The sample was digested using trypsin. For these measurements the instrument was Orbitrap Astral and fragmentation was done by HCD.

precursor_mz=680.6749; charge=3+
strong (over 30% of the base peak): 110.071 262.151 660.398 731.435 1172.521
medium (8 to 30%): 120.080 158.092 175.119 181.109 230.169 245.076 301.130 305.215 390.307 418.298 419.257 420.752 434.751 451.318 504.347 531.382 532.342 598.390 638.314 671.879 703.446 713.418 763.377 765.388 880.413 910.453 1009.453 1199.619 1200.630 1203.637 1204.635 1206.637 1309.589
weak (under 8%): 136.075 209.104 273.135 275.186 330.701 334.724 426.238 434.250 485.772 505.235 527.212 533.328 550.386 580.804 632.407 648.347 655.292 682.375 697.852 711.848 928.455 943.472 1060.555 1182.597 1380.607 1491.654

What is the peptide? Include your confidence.
[TMTpro]-NLQAHYEDFLQDSR
Match probability: 0.99

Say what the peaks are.
110.071  H immonium
120.080  F immonium
136.075  Y immonium
158.092  y1-NH3
175.119  y1
181.109  int(AH-CO)
209.104  int(AH)
245.076  int(ED)
262.151  y2
273.135  int(HY-CO)
301.130  int(HY)
305.215  whole tag
419.257  b1
426.238  b5-NH3 2+
434.751  b5 2+
504.347  a2
505.235  y4
532.342  b2
580.804  b7 2+
632.407  a3
638.314  b8 2+
655.292  y10 2+
660.398  b3
703.446  a4
711.848  b9 2+
713.418  b4-H2O
731.435  b4
765.388  y6
880.413  y7
1009.453  y8
1172.521  y9
1309.589  y10
1380.607  y11
1491.654  y12-NH3

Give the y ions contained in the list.
y1, y2, y4, y6, y7, y8, y9, y10 and y11.

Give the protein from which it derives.
Microtubule-actin cross-linking factor 1, isoforms 1/2/3/4/5 (MACF1, Q9UPN3), residues 992 to 1005.

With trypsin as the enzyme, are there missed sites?
The peptide contains none.